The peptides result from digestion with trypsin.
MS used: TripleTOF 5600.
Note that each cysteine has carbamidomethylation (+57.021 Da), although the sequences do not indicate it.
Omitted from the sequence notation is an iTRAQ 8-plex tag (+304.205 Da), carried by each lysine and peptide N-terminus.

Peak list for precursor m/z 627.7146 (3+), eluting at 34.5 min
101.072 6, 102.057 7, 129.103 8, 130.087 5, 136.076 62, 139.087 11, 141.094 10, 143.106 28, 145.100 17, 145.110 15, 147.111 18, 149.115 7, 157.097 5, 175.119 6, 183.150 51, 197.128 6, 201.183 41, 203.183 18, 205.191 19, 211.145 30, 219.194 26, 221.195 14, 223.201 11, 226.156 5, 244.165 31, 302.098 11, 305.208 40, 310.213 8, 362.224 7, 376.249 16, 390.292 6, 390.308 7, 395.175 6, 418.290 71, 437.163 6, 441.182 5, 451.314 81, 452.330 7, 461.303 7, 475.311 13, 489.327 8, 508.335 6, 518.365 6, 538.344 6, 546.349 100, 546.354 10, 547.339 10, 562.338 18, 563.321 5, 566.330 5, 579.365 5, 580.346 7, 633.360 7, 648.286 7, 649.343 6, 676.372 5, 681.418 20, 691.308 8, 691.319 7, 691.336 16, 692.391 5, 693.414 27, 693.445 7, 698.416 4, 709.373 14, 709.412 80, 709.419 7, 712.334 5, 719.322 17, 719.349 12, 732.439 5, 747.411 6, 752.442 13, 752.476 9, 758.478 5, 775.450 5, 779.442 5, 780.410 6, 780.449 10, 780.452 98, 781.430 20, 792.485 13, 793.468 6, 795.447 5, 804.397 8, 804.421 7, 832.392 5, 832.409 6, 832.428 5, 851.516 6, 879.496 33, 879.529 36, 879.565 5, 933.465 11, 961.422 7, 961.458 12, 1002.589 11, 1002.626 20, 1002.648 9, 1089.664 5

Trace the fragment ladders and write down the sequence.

Charge 3+ and m/z 627.7146 put the neutral mass of the precursor at 1880.122 Da.

y series, C-terminal end first, starting from the mass of water plus a proton (19.018):
y1 451.314: +432.296 = K(+304.21)
y3 693.414: +242.100 = possibly N + Q (order not shown)
y4 792.485: +99.071 = V
y6 1002.626: +210.141 = possibly L/I + P (order not shown)
Mass difference, last y ion to MH+: 878.50 = a gap of unknown composition

We read the b series from the N-terminus, starting from a proton (1.007):
b1 418.290: +417.283 = L/I with the terminal +304.21
b2 546.354: +128.064 = Q
b3 709.419: +163.065 = Y
b4 780.452: +71.033 = A
b5 879.529: +99.077 = V
b7 1089.664: +210.135 = possibly L/I + P (order not shown)

Putting the steps together: LQYAV[gap 210.135]V[gap 242.100]K. This is not a full sequence. I and L are not distinguished.

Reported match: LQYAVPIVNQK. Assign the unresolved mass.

PI weighs 210.137, for the gap of 210.135.
NQ weighs 242.102, for the gap of 242.100.
Calculated mass 1880.134 Da; observed 1880.122 Da.

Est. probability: 99%
Fragment annotation: [(780.452, "b4"), (451.314, "y1"), (418.290, "b1"), (136.076, "Imm-Y"), (879.529, "b5"), (693.414, "y3"), (1002.626, "y6"), (681.418, "a3"), (792.485, "y4"), (546.354, "b2"), (310.213, "internal-VPI"), (709.419, "b3"), (390.308, "a1"), (518.365, "a2"), (775.450, "y4-NH3"), (692.391, "b3-NH3"), (1089.664, "b7"), (732.439, "y10²⁺")]